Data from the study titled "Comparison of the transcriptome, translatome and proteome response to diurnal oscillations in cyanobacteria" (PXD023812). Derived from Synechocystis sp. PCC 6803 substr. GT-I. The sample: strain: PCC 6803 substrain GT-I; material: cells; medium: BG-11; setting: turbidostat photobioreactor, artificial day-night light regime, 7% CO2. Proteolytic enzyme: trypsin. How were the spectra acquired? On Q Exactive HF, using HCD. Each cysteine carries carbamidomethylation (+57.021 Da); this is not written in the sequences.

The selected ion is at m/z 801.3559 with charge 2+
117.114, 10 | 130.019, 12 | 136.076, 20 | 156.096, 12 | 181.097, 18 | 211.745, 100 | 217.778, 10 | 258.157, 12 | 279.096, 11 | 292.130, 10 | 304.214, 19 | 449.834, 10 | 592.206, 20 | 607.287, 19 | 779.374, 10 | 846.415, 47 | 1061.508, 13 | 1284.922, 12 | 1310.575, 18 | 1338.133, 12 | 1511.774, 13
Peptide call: YQGQMQSLSEQM[+15.9949]R
Conf.: uncertain
Next best: YQGQM[+15.9949]QSLSEQMR (outside chance)
Localization is not certain.
Assignments (best match):
  136.076 immonium Y
  258.157 y2-CH4SO
  292.130 b2
  779.374 y6
  1061.508 y9-CH4SO
  1310.575 y11